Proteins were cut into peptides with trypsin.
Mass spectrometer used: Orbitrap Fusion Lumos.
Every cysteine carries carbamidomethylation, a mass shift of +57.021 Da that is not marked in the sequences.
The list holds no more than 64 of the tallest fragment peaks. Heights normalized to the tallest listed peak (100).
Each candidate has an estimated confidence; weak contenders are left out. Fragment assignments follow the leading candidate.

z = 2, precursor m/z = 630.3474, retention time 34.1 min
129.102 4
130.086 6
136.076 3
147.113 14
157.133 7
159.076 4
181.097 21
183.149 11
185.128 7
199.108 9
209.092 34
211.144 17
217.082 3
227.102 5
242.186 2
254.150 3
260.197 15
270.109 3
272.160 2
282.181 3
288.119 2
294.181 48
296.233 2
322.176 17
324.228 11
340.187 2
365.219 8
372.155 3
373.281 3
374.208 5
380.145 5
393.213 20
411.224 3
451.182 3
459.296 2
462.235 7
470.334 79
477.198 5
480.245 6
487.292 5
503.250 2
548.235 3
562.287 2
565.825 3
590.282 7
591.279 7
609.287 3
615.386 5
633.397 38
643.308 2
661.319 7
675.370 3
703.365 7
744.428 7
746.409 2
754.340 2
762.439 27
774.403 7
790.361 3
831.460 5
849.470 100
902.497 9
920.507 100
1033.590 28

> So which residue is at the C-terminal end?
Residue: lysine (K).

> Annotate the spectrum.
- 147.113: y1
- 260.197: y2
- 373.281: y3
- 470.334: y4
- 633.397: y5
- 762.439: y6
- 849.470: y7
- 920.507: y8
- 1033.590: y9
- 565.825: y10 2+
- 227.102: b2
- 340.187: b3
- 411.224: b4
- 790.361: b7
- 129.102: y1-H2O
- 130.086: y1-NH3
- 242.186: y2-H2O
- 744.428: y6-H2O
- 831.460: y7-H2O
- 902.497: y8-H2O
- 209.092: b2-H2O
- 322.176: b3-H2O
- 393.213: b4-H2O
- 480.245: b5-H2O
- 609.287: b6-H2O
- 199.108: a2
- 157.133: IA-CO internal
- 159.076: AS internal
- 183.149: PI-CO internal
- 185.128: IA internal
- 211.144: PI internal
- 217.082: SE internal
- 254.150: IAS-H2O internal
- 270.109: ASE-H2O internal
- 272.160: IAS internal
- 282.181: PIA internal
- 288.119: ASE internal
- 324.228: PLI internal
- 374.208: YPL internal
- 380.145: SEY internal
- 451.182: ASEY internal
- 477.198: SEYP internal
- 487.292: YPLI internal
- 503.250: EYPL internal
- 661.319: PIASEY internal
- 136.076: Y immonium

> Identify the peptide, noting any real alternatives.
EPIASEYPLIK, 0.99

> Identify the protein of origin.
Alanine dehydrogenase (Fjoh_0022, A5FP13), residues 76 to 86.